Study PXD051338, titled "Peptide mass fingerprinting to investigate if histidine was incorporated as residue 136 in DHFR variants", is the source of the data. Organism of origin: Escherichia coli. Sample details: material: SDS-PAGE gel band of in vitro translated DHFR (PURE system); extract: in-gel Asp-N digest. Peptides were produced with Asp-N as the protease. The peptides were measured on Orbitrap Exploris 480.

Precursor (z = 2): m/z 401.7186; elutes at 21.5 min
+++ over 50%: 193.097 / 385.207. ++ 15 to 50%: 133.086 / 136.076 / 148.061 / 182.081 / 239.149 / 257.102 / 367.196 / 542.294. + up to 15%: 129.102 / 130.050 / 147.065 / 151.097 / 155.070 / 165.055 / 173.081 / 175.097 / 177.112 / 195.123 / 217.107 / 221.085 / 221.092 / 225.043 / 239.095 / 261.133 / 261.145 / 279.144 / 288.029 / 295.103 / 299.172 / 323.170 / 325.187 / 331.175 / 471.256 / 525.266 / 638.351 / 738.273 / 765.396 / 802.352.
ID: DKVQALE
ID confidence: 0.60
Close rivals: none
Fragment annotation:
* 148.061 = y1
* 261.145 = y2
* 471.256 = b4
* 542.294 = b5
* 130.050 = y1-H2O
* 325.187 = b3-H2O
* 525.266 = b5-NH3
* 638.351 = b6-NH3